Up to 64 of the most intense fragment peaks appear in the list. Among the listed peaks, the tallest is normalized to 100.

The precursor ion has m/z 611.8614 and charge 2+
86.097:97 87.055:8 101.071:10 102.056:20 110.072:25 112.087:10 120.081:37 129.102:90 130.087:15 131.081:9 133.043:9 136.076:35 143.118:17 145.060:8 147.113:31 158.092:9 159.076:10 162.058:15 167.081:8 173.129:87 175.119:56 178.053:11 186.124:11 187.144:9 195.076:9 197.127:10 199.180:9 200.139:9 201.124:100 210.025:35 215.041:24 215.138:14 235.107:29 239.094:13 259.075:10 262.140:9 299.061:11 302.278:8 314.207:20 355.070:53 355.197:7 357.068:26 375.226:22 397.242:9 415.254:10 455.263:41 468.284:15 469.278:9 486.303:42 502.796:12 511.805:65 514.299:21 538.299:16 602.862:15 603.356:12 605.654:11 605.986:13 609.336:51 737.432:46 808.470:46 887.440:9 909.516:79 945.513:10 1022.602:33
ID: SLLTAKAYSLR
Conf.: near certain, 99%
Lower-ranked matches: n/a
Modifications: none; Precursor error: +0.1 ppm; Explained intensity: 57%; Bond coverage: 7 of 10; Protein match: Extrinsic protein in photosystem II (Esi_0099_0089, D8LUC2); Protein positions: 146-156; Taxon: Ectocarpus siliculosus; Order taken from the database: S1-L2, Y8-L10
Fragment matches:
86.097 97 imm. L/I
87.055 8 none
101.071 10 none
102.056 20 none
110.072 25 none
112.087 10 imm. R-NH3
120.081 37 none
129.102 90 none
130.087 15 none
131.081 9 none
133.043 9 none
136.076 35 imm. Y
143.118 17 none
145.060 8 none
147.113 31 none
158.092 9 y1-NH3
159.076 10 none
162.058 15 none
167.081 8 none
173.129 87 a2
175.119 56 y1
178.053 11 none
186.124 11 none
187.144 9 int(LT-CO)
195.076 9 none
197.127 10 int(LT-H2O)
199.180 9 none
200.139 9 int(AK)
201.124 100 b2
210.025 35 none
215.041 24 none
215.138 14 int(LT)
235.107 29 int(AY)
239.094 13 none
259.075 10 none
262.140 9 none
299.061 11 none
302.278 8 none
314.207 20 b3
355.070 53 none
355.197 7 none
357.068 26 none
375.226 22 none
397.242 9 b4-H2O
415.254 10 b4
455.263 41 y8++
468.284 15 b5-H2O
469.278 9 none
486.303 42 none
502.796 12 y9-H2O++
511.805 65 y9++
514.299 21 none
538.299 16 y4
602.862 15 precursor-H2O++
603.356 12 none
605.654 11 none
605.986 13 none
609.336 51 y5
737.432 46 y6
808.470 46 y7
887.440 9 none
909.516 79 y8
945.513 10 none
1022.602 33 y9

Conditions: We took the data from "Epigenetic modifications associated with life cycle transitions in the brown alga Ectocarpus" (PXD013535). Sample organism: Ectocarpus siliculosus. Sample conditions: strain: Ec32; material: histones from isolated nuclei; extract: acid-extracted histones, SDS-PAGE gel band, protease digest. Digest: trypsin. Recorded with HCD fragmentation (instrument: Q Exactive HF-X).